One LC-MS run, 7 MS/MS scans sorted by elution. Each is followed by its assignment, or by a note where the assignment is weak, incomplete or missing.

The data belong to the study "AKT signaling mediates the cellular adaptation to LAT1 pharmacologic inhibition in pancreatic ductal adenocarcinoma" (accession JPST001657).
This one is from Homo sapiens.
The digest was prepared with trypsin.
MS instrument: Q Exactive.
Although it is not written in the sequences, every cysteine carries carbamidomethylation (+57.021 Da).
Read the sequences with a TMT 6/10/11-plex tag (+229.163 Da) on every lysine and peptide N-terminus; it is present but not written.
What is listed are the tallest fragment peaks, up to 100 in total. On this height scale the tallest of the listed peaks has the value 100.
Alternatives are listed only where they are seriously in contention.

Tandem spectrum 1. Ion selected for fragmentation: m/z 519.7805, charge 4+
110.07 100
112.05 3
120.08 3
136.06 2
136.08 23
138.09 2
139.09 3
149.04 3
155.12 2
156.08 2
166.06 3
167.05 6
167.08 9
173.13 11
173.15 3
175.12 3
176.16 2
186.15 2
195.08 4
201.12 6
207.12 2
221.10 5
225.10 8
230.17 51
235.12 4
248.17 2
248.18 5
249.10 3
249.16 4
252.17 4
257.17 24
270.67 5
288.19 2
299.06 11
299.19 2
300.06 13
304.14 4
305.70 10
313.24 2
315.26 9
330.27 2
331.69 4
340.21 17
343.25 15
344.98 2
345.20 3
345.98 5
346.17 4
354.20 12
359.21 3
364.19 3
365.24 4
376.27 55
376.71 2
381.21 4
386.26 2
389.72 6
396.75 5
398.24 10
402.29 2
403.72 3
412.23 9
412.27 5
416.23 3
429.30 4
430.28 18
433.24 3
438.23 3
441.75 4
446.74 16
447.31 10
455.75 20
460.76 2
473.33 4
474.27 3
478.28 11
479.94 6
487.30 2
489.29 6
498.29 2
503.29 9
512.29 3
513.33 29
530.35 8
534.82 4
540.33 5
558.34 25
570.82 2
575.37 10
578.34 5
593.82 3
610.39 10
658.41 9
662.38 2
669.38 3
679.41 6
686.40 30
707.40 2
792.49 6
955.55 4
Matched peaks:
ion	m/z
y1	376.27
y2	513.33
y2++	257.17
y3	610.39
y3++	305.70
b1	343.25
b2	430.28
b3	558.34
b4	686.40
b5++	412.23
b6++	455.75
b7++	512.29
b8++	593.82
y4-H3PO4	679.41
y4-H3PO4++	340.21
y5-H3PO4	792.49
y5-H3PO4++	396.75
y6-H3PO4	955.55
y6-H3PO4++	478.28
y7-H3PO4++	534.82
y8-H3PO4++	578.34
b2-H2O	412.27
b3-H2O	540.33
b4-NH3	669.38
b5-NH3++	403.72
b6-H2O++	446.74
b7-H2O++	503.29
a1	315.26
a2	402.29
a3	530.35
a4	658.41
int(SI-CO)	173.13
int(SI)	201.12
int(PH-CO)	207.12
int(HS)	225.10
int(PH)	235.12
int(SIY-H2O)	346.17
int(SIY)	364.19
imm(H)	110.07
imm(Y)	136.08
cleaved tag	230.17
Peptide call: ISQQHSIYIS(ph)PHK
Assignment confidence: 99%
Lower-ranked matches: none in contention
Mods: phosphorylation on S10 | Molecular formula: C85[13C]8H149N22[15N]2O27P | Matched intensity: 71% | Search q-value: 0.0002 | Stretches of unproven order: I9-S10

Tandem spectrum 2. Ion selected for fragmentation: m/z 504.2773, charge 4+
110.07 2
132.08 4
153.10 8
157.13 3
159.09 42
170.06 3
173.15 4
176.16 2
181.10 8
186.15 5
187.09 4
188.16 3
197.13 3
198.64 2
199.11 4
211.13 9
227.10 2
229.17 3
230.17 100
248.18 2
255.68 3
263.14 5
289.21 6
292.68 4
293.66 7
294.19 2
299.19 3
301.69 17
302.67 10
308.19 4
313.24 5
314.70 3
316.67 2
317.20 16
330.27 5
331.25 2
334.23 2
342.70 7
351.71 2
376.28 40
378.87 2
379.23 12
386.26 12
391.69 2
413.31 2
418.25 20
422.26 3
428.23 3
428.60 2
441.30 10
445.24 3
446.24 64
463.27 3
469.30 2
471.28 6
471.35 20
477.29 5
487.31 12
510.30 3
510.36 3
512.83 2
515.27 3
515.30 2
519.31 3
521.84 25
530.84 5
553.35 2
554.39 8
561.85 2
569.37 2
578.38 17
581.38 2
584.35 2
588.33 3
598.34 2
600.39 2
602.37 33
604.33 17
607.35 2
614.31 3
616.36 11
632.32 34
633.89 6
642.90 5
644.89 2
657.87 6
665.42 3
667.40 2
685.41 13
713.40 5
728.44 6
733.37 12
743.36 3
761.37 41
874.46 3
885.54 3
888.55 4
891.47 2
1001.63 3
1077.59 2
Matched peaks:
ion	m/z
y1	376.28
y3	602.37
y3++	301.69
b1	317.20
b2	446.24
b3	632.32
b4	761.37
b5	874.46
b6++	616.36
y2-H2O	487.31
y3-H2O++	292.68
y4-H3PO4	685.41
y5-H3PO4++	521.84
y6-H3PO4++	578.38
y7-H3PO4++	642.90
b2-H2O	428.23
b4-H2O	743.36
b6-H2O++	607.35
b7-H3PO4++	657.87
a1	289.21
a2	418.25
a3	604.33
a4	733.37
int(PE-CO)	199.11
int(PE)	227.10
int(LK)	471.35
int(ELK)	600.39
imm(W)	159.09
cleaved tag	230.17
Peptide call: SEWELKT(ph)PEK
Assignment confidence: 99%
Lower-ranked matches: none in contention
Mods: phosphorylation on T7 | Molecular formula: C80[13C]12H148N16[15N]3O28P | Matched intensity: 68% | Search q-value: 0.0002 | Stretches of unproven order: P8-E9

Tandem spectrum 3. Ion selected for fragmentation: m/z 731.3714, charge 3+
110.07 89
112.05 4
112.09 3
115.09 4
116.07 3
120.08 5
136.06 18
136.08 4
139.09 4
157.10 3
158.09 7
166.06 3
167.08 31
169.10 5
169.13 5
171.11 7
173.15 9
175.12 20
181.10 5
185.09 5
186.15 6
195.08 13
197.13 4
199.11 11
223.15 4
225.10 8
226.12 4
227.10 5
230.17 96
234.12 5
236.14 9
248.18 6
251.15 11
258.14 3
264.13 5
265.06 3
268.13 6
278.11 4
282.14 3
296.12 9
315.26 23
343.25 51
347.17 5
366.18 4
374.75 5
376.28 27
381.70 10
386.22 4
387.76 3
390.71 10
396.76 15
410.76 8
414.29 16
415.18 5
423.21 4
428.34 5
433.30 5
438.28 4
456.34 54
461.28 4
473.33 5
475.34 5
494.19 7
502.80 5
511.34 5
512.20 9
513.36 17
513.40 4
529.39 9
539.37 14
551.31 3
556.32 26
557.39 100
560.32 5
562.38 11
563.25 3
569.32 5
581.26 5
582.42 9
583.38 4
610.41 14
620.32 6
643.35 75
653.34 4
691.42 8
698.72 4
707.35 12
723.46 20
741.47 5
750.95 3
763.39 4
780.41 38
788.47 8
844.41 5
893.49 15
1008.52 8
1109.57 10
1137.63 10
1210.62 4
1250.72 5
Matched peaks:
ion	m/z
y1	175.12
y5	620.32
y6	707.35
y7	844.41
b1	343.25
b2	456.34
b3	557.39
y1-NH3	158.09
y3-CH4SO	386.22
y5-CH4SO	556.32
y6-CH4SO	643.35
y7-CH4SO	780.41
y8-CH4SO	893.49
y9-CH4SO	1008.52
y10-CH4SO	1109.57
y11-CH4SO	1210.62
b3-H2O	539.37
b5-H3PO4	723.46
b9-H3PO4	1137.63
b10-H3PO4	1250.72
a1	315.26
a2	428.34
a3	529.39
precursor-H3PO4+++	698.72
int(SGL)	258.14
int(DLH)	366.18
int(PTTD)	415.18
imm(H)	110.07
imm(R-NH3)	112.09
cleaved tag	230.17
Peptide call: LLTPS(ph)PTTDLHSGLQM(ox)R
Assignment confidence: 45%
Lower-ranked matches: LLTPSPT(ph)TDLHSGLQM(ox)R - 35%; LLTPSPTT(ph)DLHSGLQM(ox)R - 20%
Positional isomers that this scan does not fully resolve.

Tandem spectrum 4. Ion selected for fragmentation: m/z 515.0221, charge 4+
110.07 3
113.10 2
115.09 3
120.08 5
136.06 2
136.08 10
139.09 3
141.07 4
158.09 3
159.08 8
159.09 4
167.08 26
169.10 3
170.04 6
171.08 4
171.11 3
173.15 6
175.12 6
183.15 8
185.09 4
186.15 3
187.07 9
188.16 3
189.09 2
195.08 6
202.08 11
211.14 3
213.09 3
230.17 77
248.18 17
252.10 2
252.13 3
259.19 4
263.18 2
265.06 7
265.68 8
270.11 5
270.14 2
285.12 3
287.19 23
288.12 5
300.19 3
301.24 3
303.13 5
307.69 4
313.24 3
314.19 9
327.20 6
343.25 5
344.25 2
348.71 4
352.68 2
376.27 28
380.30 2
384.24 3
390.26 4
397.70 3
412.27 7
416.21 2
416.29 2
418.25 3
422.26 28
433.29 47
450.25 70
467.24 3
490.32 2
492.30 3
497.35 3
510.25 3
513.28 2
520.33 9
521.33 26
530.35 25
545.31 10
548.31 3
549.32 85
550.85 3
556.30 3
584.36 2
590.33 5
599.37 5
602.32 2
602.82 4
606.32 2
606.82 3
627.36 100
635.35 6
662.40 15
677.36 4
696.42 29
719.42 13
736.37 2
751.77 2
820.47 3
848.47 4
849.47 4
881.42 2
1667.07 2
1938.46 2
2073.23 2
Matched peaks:
ion	m/z
y1	376.27
y2	433.29
y3	530.35
y3++	265.68
y5++	397.70
b1	287.19
b2	450.25
b3	549.32
b4	662.40
b5	719.42
b6	848.47
y4-H3PO4	599.37
y4-H3PO4++	300.19
y5-H3PO4	696.42
y5-H3PO4++	348.71
a1	259.19
a2	422.26
a3	521.33
a6	820.47
int(GE-CO)	159.08
int(TS-H2O)	171.08
int(LG)	171.11
int(LP-CO)	183.15
int(GE)	187.07
int(TS)	189.09
int(SN)	202.08
int(LP)	211.14
int(PS(ph))	265.06
int(GET-H2O)	270.11
int(TSN-H2O)	285.12
int(GET)	288.12
int(TSN)	303.13
int(TSNL)	416.21
imm(Y)	136.08
cleaved tag	230.17
b6 M+1	849.47
Peptide call: GYVLGETSNLPS(ph)PGK
Assignment confidence: 99%
Lower-ranked matches: none in contention
Mods: phosphorylation on S12 | Molecular formula: C83[13C]8H148N19[15N]2O30P | Matched intensity: 62% | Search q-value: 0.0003 | Stretches of unproven order: T7-L10, P11-S12

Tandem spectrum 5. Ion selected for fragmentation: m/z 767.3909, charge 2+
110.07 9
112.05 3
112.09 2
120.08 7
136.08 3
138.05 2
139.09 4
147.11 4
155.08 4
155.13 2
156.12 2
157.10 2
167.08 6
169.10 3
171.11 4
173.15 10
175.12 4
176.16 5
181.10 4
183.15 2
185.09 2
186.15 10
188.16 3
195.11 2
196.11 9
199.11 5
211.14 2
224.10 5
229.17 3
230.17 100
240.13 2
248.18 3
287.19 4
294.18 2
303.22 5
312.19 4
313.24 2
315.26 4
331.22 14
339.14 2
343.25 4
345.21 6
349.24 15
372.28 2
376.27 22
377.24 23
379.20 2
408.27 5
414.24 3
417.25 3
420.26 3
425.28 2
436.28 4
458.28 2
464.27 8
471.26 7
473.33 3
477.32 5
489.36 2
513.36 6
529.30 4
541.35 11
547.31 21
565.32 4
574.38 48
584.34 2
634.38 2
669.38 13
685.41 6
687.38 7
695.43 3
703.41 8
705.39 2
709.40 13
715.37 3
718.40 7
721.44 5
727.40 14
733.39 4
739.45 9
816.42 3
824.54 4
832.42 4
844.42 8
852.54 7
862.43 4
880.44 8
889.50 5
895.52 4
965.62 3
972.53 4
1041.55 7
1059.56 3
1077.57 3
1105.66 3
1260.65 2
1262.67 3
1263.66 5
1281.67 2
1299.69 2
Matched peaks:
ion	m/z
y1	376.27
y2	477.32
y3	574.38
y4	703.41
y5	889.50
b1	377.24
b2	464.27
y4-H2O	685.41
y6-H3PO4	972.53
y7-H3PO4	1059.56
b3-H3PO4	547.31
b4-H3PO4	733.39
b5-H3PO4	862.43
a1	349.24
a2	436.28
precursor-H3PO4++	718.40
imm(F)	120.08
cleaved tag	230.17
Peptide call: FST(ph)WEPTK
Assignment confidence: 99%
Lower-ranked matches: none in contention
Mods: phosphorylation on T3 | Molecular formula: C63[13C]8H107N12[15N]2O21P | Matched intensity: 44% | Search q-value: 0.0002 | Stretches of unproven order: none

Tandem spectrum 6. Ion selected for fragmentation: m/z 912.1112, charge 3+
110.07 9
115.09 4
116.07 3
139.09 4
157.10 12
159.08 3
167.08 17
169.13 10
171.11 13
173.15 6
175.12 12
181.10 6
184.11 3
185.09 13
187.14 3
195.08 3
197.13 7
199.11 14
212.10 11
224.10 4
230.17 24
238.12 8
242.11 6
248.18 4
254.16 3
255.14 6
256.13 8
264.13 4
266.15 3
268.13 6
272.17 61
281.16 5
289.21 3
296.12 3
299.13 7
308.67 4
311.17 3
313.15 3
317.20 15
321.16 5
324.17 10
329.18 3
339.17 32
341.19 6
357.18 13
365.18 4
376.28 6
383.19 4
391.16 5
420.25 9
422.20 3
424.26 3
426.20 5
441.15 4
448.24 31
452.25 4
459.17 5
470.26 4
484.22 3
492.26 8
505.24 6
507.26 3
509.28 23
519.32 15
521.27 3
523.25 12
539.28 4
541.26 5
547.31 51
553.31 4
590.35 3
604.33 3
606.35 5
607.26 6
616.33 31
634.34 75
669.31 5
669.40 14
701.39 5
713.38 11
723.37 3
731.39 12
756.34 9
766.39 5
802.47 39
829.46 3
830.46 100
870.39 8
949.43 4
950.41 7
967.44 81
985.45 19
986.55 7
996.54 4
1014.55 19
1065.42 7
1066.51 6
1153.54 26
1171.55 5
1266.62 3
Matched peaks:
ion	m/z
y1	175.12
y2	272.17
y5	607.26
y9	1065.42
b1	317.20
b2	448.24
b3	547.31
b4	634.34
b5	731.39
b6	830.46
b8	1014.55
y2-H2O	254.16
y2-NH3	255.14
y3-H3PO4	341.19
y5-H3PO4	509.28
y6-H3PO4	669.31
y7-H3PO4	756.34
y8-H3PO4	870.39
y9-H3PO4	967.44
y9-H3PO4++	484.22
y10-H3PO4	1066.51
y11-H3PO4	1153.54
y12-H3PO4	1266.62
b4-H2O	616.33
b5-H2O	713.38
b8-H2O	996.54
a1	289.21
a2	420.25
a3	519.32
a4	606.35
a6	802.47
a8	986.55
int(SP-CO)	157.10
int(TG)	159.08
int(SP-H2O)	167.08
int(PV-CO)	169.13
int(PT-CO)	171.11
int(PT-H2O)	181.10
int(PN-CO)	184.11
int(SP)	185.09
int(PV)	197.13
int(PT)	199.11
int(PN)	212.10
int(PTG-H2O)	238.12
int(PTG)	256.13
int(PNS)	299.13
int(VPN)	311.17
int(PTGT)	357.18
int(PSPT)	383.19
int(PNSC)	459.17
int(PTGTI)	470.26
int(PSPTGT)	541.26
cleaved tag	230.17
Peptide call: SMVSPVPSPTGTISVPNSCPAS(ph)PR
Assignment confidence: 99%
Lower-ranked matches: none in contention
Mods: phosphorylation on S22 | Molecular formula: C110[13C]4H190N30[15N]O40PS2 | Matched intensity: 77% | Stretches of unproven order: P7-S8, P9-V15, P16-C19, P20-S22

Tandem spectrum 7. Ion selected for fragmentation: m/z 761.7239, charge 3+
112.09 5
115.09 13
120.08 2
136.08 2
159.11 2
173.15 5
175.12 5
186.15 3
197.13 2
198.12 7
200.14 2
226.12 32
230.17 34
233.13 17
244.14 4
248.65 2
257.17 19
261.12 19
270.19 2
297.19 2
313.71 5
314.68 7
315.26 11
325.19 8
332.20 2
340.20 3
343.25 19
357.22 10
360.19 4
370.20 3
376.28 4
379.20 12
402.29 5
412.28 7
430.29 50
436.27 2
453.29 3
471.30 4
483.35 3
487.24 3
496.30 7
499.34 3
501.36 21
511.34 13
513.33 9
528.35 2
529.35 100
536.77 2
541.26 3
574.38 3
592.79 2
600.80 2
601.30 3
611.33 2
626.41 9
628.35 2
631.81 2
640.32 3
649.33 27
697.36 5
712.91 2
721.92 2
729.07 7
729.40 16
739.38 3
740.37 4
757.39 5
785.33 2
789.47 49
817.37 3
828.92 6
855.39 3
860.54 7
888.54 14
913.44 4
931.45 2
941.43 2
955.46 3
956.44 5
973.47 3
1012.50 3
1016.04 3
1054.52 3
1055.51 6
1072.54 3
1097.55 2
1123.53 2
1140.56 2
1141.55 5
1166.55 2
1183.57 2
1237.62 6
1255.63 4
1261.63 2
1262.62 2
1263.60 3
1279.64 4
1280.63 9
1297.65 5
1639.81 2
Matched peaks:
ion	m/z
y1	175.12
b1	343.25
b2	430.29
b3	529.35
b4	626.41
b5	789.47
b6	888.54
y2-H3PO4	244.14
y3-H3PO4	357.22
y4-H3PO4	513.33
y4-H3PO4++	257.17
y5-H3PO4	628.35
y5-H3PO4++	314.68
y6-H3PO4	757.39
y6-H3PO4++	379.20
y8-H3PO4	973.47
y8-H3PO4++	487.24
y9-H3PO4	1072.54
y9-H3PO4++	536.77
y10-H3PO4++	600.80
y11-H3PO4	1297.65
y11-H3PO4++	649.33
y14-H3PO4++	828.92
b2-H2O	412.28
b3-H2O	511.34
a1	315.26
a2	402.29
a3	501.36
a6	860.54
precursor-H3PO4+++	729.07
int(VP)	197.13
int(PQ-CO)	198.12
int(PQ)	226.12
int(PY-CO)	233.13
int(PY)	261.12
int(RL)	270.19
int(VPQ)	325.19
int(VPY)	360.19
int(PQVTD)	541.26
imm(R-NH3)	112.09
imm(Y)	136.08
cleaved tag	230.17
precursor-H3PO4+++ M+1	729.40
Peptide call: LSVPYVPQVTDEDRLS(ph)R
Assignment confidence: 99%
Lower-ranked matches: none in contention
Mods: phosphorylation on S16 | Molecular formula: C94[13C]4H161N25[15N]O34P | Matched intensity: 76% | Stretches of unproven order: P7-S16